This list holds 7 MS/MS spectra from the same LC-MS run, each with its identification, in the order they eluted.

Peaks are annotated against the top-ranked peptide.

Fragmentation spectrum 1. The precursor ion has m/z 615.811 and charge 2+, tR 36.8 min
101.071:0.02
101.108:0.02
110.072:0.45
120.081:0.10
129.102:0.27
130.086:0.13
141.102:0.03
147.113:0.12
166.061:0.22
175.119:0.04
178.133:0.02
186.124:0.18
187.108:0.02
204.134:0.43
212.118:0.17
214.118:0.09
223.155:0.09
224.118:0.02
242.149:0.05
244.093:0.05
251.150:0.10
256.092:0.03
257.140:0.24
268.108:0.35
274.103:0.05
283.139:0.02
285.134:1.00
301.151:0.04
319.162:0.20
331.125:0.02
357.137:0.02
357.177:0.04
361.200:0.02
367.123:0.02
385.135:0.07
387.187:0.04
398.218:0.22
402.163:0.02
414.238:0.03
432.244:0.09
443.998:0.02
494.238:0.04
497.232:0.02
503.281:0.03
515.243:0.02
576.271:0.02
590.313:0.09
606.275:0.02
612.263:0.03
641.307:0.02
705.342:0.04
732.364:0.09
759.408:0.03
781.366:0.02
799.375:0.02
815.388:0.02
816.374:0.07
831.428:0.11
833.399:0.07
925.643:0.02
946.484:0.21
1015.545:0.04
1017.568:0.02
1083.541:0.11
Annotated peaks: 101.07 [imm Q], 101.11 [imm K], 110.07 [imm H], 120.08 [imm F], 129.10 [y1-H2O], 130.09 [y1-NH3], 147.11 [y1], 186.12 [y2-H2O], 187.11 [y2-NH3], 204.13 [y2], 223.16 [HL-CO internal], 242.15 [LQ internal], 244.09 [QD internal], 251.15 [HL internal], 256.09 [DSA-H2O internal], 257.14 [a2], 274.10 [DSA internal], 285.13 [b2], 301.15 [y3-H2O], 319.16 [y3], 331.13 [QDS internal], 357.18 [LQD internal], 387.19 [DSAL internal], 398.22 [b3], 402.16 [QDSA internal], 414.24 [y4-H2O], 432.24 [y4], 494.24 [HLQD internal], 503.28 [y5], 590.31 [y6], 641.31 [b5], 705.34 [y7], 781.37 [b7-H2O], 799.38 [b7], 815.39 [y8-H2O], 816.37 [y8-NH3], 833.40 [y8], 946.48 [y9], 1083.54 [y10]
Plausible peptides: {"FHLQDSALDGK": 0.99}
Formula: C54H83N15O18
Calculated monoisotopic mass: 1229.6041 Da
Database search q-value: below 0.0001

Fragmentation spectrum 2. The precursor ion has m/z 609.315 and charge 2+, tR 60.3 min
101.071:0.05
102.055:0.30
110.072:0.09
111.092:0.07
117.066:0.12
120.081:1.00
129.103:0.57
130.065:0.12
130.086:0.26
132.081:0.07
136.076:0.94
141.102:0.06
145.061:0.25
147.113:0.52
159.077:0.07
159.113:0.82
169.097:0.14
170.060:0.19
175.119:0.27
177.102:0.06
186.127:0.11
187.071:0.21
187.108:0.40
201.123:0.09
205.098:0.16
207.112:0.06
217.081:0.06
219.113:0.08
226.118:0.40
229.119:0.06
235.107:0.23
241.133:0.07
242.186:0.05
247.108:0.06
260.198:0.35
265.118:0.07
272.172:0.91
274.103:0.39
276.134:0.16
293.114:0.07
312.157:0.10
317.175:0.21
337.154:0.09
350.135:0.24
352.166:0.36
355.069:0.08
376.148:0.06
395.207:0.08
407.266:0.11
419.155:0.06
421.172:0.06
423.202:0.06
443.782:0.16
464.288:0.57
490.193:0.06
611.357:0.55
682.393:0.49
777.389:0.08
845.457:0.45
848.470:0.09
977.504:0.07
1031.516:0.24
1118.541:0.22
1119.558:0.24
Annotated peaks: 102.06 [imm E], 117.07 [SG-CO internal], 120.08 [imm F], 129.10 [y1-H2O], 130.09 [y1-NH3], 136.08 [imm Y], 145.06 [SG internal], 147.11 [y1], 159.08 [GE-CO internal], 159.11 [a2], 169.10 [b2-H2O], 177.10 [FG-CO internal], 187.07 [GE internal], 187.11 [b2], 205.10 [FG internal], 207.11 [YA-CO internal], 219.11 [AF internal], 226.12 [b3-H2O], 235.11 [YA internal], 242.19 [y2-H2O], 260.20 [y2], 265.12 [EY-CO internal], 274.10 [SGE internal], 276.13 [AFG internal], 293.11 [EY internal], 350.14 [GEY internal], 352.17 [FGF internal], 407.27 [y3], 421.17 [GEYA internal], 423.20 [AFGF internal], 464.29 [y4], 611.36 [y5], 682.39 [y6], 845.46 [y7], 1031.52 [y9], 1118.54 [y10]
Plausible peptides: {"VSGEYAFGFLK": 0.99}
Formula: C59H84N12O16
Calculated monoisotopic mass: 1216.6128 Da
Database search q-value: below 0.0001

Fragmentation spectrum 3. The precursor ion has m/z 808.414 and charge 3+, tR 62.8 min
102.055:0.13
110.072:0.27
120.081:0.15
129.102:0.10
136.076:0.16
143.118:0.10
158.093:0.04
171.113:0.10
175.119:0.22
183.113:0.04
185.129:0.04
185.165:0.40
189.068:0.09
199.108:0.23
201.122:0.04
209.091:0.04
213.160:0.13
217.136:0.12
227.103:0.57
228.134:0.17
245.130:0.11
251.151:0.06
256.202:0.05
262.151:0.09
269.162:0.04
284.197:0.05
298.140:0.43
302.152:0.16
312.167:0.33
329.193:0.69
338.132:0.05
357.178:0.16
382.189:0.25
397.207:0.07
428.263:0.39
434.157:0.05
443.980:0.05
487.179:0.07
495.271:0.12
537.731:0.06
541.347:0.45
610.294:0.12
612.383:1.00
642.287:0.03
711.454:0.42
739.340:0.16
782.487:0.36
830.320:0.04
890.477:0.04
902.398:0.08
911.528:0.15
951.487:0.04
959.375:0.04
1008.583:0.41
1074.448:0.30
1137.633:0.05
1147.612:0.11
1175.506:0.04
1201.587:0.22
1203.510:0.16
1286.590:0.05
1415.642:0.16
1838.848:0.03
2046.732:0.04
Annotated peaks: 102.06 [imm E], 110.07 [imm H], 120.08 [imm F], 136.08 [imm Y], 143.12 [AV-CO internal], 158.09 [y1-NH3], 171.11 [AV internal], 175.12 [y1], 185.13 [AI internal], 185.17 [a2], 199.11 [EP-CO internal], 209.09 [EP-H2O internal], 213.16 [b2], 217.14 [PF-CO internal], 227.10 [EP internal], 245.13 [PF internal], 251.15 [HI internal], 284.20 [VAI internal], 298.14 [PEA internal], 312.17 [y3-NH3], 329.19 [y3], 382.19 [PFH internal], 397.21 [PEAV internal], 428.26 [y4], 495.27 [PFHI internal], 541.35 [y5], 610.29 [PFHID internal], 612.38 [y6], 711.45 [y7], 739.34 [PFHIDE internal], 782.49 [y8], 911.53 [y9], 951.49 [b8], 1008.58 [y10], 1137.63 [y11], 1286.59 [b11], 1415.64 [b12]
Plausible peptides: {"IVPFHIDEYGDEPEAVAIVPGR": 0.99}
Formula: C111H167N27O34
Calculated monoisotopic mass: 2422.2169 Da
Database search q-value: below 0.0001

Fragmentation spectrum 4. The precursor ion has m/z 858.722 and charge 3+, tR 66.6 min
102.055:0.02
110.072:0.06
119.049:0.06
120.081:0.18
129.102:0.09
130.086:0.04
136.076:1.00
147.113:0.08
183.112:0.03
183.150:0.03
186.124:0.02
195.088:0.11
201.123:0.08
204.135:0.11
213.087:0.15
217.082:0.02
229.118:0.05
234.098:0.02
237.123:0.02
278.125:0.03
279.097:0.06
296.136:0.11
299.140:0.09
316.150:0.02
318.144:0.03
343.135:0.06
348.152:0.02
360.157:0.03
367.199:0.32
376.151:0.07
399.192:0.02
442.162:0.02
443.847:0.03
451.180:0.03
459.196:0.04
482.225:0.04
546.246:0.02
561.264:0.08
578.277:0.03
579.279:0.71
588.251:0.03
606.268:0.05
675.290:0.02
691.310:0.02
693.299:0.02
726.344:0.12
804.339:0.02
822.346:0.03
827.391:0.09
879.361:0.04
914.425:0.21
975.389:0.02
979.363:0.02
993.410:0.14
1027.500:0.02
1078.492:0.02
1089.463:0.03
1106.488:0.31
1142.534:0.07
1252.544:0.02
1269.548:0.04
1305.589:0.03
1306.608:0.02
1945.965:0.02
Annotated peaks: 102.06 [imm E], 110.07 [imm H], 120.08 [imm F], 129.10 [y1-H2O], 130.09 [y1-NH3], 136.08 [imm Y], 147.11 [y1], 183.11 [IS-H2O internal], 186.12 [y2-H2O], 195.09 [b2], 201.12 [IS internal], 204.14 [y2], 213.09 [PD internal], 217.08 [SE internal], 229.12 [DI internal], 278.13 [b3-H2O], 279.10 [YD internal], 296.14 [b3], 316.15 [DIS internal], 360.16 [FPD internal], 367.20 [y3], 376.15 [PDY internal], 442.16 [YYD internal], 459.20 [b4], 482.23 [y4], 561.26 [y5-H2O], 579.28 [y5], 588.25 [b5-H2O], 606.27 [b5], 675.29 [b6-H2O], 693.30 [b6], 726.34 [y6], 804.34 [b7-H2O], 822.35 [b7], 827.39 [y7], 879.36 [b8], 914.43 [y8], 975.39 [b9-H2O], 993.41 [b9], 1027.50 [y9], 1078.49 [a10], 1089.46 [b10-NH3], 1106.49 [b10], 1142.53 [y10], 1252.54 [b11-NH3], 1269.55 [b11], 1305.59 [y11]
Plausible peptides: {"GHTYFSEGNLYYDISTFPDYGK": 0.99}
Formula: C120H160N26O38
Calculated monoisotopic mass: 2573.1387 Da
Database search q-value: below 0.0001

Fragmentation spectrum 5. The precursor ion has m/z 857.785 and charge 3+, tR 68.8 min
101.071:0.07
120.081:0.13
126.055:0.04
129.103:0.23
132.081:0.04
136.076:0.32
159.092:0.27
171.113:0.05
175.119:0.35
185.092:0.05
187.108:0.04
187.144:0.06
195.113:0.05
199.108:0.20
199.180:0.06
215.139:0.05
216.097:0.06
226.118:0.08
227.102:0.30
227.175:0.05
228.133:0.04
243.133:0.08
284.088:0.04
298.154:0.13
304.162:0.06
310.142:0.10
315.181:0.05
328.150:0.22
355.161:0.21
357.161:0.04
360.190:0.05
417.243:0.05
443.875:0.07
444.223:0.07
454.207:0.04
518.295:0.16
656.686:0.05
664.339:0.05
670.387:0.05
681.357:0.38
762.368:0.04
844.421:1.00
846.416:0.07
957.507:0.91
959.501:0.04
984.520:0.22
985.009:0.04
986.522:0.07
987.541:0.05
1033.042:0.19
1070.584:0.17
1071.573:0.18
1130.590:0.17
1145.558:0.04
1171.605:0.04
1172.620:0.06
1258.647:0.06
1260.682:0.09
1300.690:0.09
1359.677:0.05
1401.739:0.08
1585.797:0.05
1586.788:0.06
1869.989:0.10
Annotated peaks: 136.08 [imm Y], 159.09 [imm W], 171.11 [TP-CO internal], 175.12 [y1], 187.14 [TL-CO internal], 199.11 [TP internal], 199.18 [IL-CO internal], 215.14 [TL internal], 216.10 [NT internal], 227.10 [PE internal], 227.18 [IL internal], 228.13 [LN internal], 243.13 [EI internal], 298.15 [b2-NH3], 304.16 [y2], 310.14 [TPE-H2O internal], 315.18 [b2], 328.15 [TPE internal], 417.24 [y3], 444.22 [b3], 518.30 [y4], 664.34 [y5-NH3], 670.39 [b5], 681.36 [y5], 844.42 [y6], 957.51 [y7], 986.52 [b8], 1070.58 [y8], 1258.65 [y10], 1585.80 [y13], 1586.79 [y13 isotope]
Plausible peptides: {"WKEILNTTPETSTLIYYTLER": 0.99}
Formula: C118H183N27O37
Calculated monoisotopic mass: 2570.3268 Da
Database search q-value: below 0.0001

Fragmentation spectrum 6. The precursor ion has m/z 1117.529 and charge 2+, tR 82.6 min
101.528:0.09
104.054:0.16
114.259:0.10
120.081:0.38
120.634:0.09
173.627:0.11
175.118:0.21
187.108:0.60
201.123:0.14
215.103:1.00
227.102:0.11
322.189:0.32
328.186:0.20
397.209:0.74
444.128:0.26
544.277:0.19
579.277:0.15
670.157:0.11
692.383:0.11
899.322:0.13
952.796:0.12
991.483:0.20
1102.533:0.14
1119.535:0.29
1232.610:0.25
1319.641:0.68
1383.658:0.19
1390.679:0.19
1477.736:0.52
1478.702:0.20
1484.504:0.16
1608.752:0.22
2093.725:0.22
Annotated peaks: 104.05 [imm M], 120.08 [imm F], 175.12 [y1], 187.11 [a2], 201.12 [LS internal], 215.10 [b2], 322.19 [y2], 328.19 [b3], 397.21 [b4-H2O], 544.28 [b5-H2O], 579.28 [y4], 692.38 [y5], 991.48 [y8-CH4SO], 1383.66 [y11], 1477.74 [y13-CH4SO]
Plausible peptides: {"DVLSFMSASLQSEM(+15.99)LQEFR": 0.90}
Formula: C96H152N24O33S2
Calculated monoisotopic mass: 2233.0395 Da
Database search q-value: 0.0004

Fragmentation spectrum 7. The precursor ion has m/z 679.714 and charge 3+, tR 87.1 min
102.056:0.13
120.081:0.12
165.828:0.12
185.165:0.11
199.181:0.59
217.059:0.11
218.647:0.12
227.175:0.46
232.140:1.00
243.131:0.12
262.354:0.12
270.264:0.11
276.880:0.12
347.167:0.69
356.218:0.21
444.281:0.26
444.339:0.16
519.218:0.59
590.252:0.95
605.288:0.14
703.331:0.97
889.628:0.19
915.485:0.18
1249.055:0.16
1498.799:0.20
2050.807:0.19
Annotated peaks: 102.06 [imm E], 199.18 [a2], 227.18 [b2], 232.14 [y2], 243.13 [IE internal], 347.17 [y3], 356.22 [b3], 519.22 [y5], 590.25 [y6], 703.33 [y7], 915.49 [y9]
Plausible peptides: {"IIEVNPLTEIIVLAGDDGR": 0.90}
Formula: C90H153N23O30
Calculated monoisotopic mass: 2036.1154 Da
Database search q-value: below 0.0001

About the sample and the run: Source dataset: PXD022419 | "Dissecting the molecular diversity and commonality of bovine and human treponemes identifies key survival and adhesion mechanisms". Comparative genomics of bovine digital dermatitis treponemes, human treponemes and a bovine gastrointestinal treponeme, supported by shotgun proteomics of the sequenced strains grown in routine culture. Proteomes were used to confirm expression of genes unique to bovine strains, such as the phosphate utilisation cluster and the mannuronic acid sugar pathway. The sample: material: cell pellet. The proteins had been digested by trypsin. Tandem mass spectra were obtained on Q Exactive.